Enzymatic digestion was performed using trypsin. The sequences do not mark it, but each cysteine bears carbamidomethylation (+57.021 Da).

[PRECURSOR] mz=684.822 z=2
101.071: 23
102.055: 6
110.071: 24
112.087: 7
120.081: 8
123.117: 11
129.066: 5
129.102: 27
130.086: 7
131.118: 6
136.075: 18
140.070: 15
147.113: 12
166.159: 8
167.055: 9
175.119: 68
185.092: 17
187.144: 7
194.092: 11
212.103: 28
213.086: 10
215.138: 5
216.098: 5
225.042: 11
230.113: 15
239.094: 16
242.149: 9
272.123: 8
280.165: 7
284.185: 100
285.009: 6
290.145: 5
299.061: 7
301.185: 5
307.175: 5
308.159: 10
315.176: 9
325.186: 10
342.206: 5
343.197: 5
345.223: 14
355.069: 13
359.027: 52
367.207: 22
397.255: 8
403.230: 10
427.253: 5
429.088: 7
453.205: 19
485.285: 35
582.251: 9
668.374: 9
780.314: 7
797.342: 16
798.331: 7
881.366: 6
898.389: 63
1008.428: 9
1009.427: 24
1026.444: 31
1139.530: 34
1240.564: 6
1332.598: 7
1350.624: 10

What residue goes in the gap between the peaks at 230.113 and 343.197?
The spacing comes out at 113.084. That corresponds to leucine or isoleucine (L/I), residue mass 113.084.

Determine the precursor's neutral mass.
A neutral mass of 1367.629 Da follows from (m/z − 1.00728) × 2.

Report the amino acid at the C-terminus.
That is arginine (R).

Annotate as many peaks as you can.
[(175.119, "y_1"), (290.145, "y_2"), (453.205, "y_3"), (582.251, "y_4"), (797.342, "y_6"), (898.389, "y_7"), (1026.444, "y_8"), (1139.530, "y_9"), (230.113, "b_2"), (343.197, "b_3"), (780.314, "y_6-NH3"), (881.366, "y_7-NH3"), (1008.428, "y_8-H2O"), (1009.427, "y_8-NH3"), (212.103, "b_2-H2O"), (213.086, "b_2-NH3"), (325.186, "b_3-H2O"), (101.071, "a_1"), (187.144, "internal TL-CO"), (215.138, "internal TL"), (216.098, "internal TN"), (242.149, "internal LQ"), (102.055, "immonium E"), (112.087, "immonium R-NH3"), (136.075, "immonium Y")]

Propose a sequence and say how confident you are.
QTLQTNTEYDR (high)

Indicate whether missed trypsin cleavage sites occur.
No missed cleavages.

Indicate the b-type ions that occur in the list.
b2 and b3.

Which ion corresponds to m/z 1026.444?
The ion y_8 gives the peak at m/z 1026.444; it corresponds to the last 8 residues (QTNTEYDR), charge 1+.

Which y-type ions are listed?
y1, y2, y3, y4, y6, y7, y8 and y9.